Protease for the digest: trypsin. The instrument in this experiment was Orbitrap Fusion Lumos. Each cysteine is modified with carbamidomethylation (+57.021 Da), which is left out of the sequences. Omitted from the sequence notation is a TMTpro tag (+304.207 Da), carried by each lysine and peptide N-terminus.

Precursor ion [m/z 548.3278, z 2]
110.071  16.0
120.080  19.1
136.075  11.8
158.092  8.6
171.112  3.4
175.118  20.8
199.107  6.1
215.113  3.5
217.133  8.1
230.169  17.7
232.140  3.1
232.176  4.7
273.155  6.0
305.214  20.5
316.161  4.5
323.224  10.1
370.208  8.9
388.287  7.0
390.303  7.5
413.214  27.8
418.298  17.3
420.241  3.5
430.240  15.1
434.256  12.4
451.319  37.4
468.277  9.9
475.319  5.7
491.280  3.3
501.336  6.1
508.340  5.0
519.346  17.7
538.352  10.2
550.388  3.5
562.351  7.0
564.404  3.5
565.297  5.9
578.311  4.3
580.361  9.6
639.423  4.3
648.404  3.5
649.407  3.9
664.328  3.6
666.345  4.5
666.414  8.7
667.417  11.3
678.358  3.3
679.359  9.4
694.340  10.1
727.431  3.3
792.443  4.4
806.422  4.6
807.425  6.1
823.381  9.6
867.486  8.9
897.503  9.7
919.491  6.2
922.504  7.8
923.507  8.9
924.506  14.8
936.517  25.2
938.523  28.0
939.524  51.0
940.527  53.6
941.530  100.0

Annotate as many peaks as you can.
175.118 [y1], 232.140 [y2], 430.240 [y4], 678.358 [y6], 418.298 [b1], 519.346 [b2], 666.414 [b3], 158.092 [y1-NH3], 215.113 [y2-NH3], 316.161 [y3-NH3], 413.214 [y4-NH3], 501.336 [b2-H2O], 648.404 [b3-H2O], 390.303 [a1], 120.080 [imm(F)], 305.214 [intact tag]

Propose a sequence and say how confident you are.
LTFPTGR
Confidence: 0.95

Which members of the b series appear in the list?
b1, b2 and b3.

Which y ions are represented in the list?
y1, y2, y4 and y6.